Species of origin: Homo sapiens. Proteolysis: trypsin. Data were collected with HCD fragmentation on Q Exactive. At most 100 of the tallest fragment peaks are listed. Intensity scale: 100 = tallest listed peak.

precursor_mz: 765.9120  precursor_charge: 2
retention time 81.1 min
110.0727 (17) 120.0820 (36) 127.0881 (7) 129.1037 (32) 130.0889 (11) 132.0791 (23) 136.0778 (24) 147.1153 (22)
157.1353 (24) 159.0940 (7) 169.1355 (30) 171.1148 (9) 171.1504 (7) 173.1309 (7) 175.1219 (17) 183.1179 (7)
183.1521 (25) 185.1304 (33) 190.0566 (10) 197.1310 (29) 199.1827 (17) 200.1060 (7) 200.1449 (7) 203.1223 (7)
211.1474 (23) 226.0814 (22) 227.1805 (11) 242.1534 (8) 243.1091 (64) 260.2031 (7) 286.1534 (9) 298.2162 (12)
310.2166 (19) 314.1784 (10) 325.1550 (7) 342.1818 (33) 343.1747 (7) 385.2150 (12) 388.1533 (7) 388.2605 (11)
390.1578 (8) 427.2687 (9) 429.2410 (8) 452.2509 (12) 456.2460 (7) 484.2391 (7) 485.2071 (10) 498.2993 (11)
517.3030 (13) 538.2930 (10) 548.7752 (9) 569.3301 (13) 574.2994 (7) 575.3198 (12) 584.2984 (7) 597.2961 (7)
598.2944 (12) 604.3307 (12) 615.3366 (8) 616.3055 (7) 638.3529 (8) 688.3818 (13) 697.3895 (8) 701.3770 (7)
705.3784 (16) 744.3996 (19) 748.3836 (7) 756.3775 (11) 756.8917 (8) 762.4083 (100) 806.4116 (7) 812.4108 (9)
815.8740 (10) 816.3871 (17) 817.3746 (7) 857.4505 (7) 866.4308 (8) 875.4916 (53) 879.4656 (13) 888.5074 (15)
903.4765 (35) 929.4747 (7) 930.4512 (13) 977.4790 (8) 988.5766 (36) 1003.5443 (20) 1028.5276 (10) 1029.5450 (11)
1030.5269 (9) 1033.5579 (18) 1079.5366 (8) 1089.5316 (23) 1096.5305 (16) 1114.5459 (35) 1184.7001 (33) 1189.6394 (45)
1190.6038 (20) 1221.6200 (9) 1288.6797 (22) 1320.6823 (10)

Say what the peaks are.
y(1)-H2O 129.1037, y(1)-NH3 130.0889, y(1) 147.1153, immonium W 159.0940, b(2)-NH3 226.0814, b(2) 243.1091, a(3) 314.1784, b(3)-NH3 325.1550, b(3) 342.1818, y(4)-H2O 429.2410, y(5) 575.3198, precursor-H2O++ 756.8917, y(8) 888.5074, y(9) 1003.5443, y(10) 1189.6394, y(11) 1288.6797

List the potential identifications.
NQVWDSIIQQATK
Certainty: 0.99

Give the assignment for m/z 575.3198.
m/z 575.3198 = y(5); the last 5 residues (QQATK), charge 1+.